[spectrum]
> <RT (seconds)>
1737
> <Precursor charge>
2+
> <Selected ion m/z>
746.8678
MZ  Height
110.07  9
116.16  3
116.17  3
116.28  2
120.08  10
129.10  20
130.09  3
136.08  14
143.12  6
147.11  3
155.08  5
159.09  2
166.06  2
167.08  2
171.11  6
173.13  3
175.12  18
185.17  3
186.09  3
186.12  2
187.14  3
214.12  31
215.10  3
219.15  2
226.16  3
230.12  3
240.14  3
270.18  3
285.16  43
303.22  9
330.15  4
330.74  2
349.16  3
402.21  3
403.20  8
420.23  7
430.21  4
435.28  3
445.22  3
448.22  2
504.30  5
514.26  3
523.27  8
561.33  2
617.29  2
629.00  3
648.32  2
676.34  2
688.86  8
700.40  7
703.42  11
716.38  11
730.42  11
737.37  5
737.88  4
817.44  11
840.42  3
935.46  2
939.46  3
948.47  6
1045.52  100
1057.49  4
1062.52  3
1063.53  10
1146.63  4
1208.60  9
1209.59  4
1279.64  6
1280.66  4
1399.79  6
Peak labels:
* 175.12 = y1
* 504.30 = y4
* 716.38 = y6
* 817.44 = y7
* 948.47 = y8
* 1045.52 = y9
* 523.27 = y9 2+
* 1208.60 = y10
* 1279.64 = y11
* 214.12 = b2
* 285.16 = b3
* 448.22 = b4
* 514.26 = y9-H2O 2+
* 430.21 = b4-H2O
* 186.12 = a2
* 420.23 = a4
* 737.88 = precursor-H2O 2+
* 186.09 = int NA
* 215.10 = int DV
* 136.08 = imm. Y
Assignment: VNAYPMTPDVVMR
ID confidence: fairly confident, 90%
Competing matches: none in contention
Modified residues: none; Elemental formula: C65H105N17O19S2; Calculated monoisotopic mass: 1491.7214 Da; Matched intensity: 56%; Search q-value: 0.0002; Neutral mass: 1491.721 Da; Order taken from the database: V1-N2, P8-D9, V10-M12

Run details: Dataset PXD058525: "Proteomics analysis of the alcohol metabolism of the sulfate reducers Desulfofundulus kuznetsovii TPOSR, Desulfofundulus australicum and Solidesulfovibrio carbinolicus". Sample details: material: cells; genotype: wild type; treatment: electron donor: methanol; dose: 20 mM; medium: sulfate basal medium with cobalt and vitamin B12; time: mid-exponential phase. Digestion of the proteins employed trypsin. Precursors were fragmented using HCD; instrument: Orbitrap Exploris 480.